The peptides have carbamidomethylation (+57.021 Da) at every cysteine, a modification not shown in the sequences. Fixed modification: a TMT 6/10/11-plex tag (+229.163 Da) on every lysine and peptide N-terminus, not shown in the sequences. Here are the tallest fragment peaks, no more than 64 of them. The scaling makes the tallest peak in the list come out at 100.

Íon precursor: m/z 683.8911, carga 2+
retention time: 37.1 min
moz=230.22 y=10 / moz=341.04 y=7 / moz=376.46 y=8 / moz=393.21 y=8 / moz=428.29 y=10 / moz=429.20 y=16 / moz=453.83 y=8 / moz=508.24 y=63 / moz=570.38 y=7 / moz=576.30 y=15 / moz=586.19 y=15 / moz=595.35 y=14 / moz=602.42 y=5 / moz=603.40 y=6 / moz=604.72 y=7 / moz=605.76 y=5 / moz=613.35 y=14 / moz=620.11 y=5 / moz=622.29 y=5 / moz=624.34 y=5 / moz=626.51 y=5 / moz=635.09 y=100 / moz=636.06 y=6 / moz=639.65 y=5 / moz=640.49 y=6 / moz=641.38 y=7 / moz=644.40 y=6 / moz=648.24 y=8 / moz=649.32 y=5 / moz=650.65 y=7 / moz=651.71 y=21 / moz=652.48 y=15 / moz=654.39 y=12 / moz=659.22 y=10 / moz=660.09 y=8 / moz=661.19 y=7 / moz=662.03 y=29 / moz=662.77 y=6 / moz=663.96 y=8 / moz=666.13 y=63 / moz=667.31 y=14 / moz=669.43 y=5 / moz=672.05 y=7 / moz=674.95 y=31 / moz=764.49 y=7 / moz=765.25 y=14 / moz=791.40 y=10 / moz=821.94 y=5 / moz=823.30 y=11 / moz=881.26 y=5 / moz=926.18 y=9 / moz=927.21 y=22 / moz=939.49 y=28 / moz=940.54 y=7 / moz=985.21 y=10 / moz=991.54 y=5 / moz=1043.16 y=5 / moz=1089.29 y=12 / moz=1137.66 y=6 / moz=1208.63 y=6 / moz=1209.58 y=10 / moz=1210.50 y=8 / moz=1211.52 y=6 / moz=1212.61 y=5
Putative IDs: {"PTPHEAEK": "highly likely"}
Mods: only the fixed ones
Monoisotopic mass: 1365.7658 Da
Error: +1.3 ppm
Bonds covered: 3 of 7
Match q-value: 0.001
Protein: Regulator of G-protein signaling 19 (RGS19, P49795)
Location: 2-9
Taxon: Homo sapiens
Explained peaks: b2 = 428.29, y3 = 576.30, b4-H2O = 644.40, parent-H2O^2 = 674.95, b5 = 791.40, y6 = 939.49, y6+i = 940.54, b7 = 991.54

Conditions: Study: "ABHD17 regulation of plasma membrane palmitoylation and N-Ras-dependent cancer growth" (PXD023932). In terms of species, the sample is from Homo sapiens. The study characterises ABD957, a selective covalent inhibitor of ABHD17 depalmitoylases, and its effects on N-Ras and proteome-wide protein palmitoylation in NRAS-mutant acute myeloid leukemia cells. OCI-AML3 cells were treated with inhibitors (for example ABD957 or Palmostatin M) and metabolically labelled in situ with the alkyne fatty acid probe 17-ODYA. Labelled proteins were then enriched and quantified by LC-MS. Sample details: strain: OCI-AML3; material: cells. Digestion protease: trypsin. Tandem mass spectra were obtained by CID. Low-resolution MS/MS; allow 0.5 m/z on fragment masses.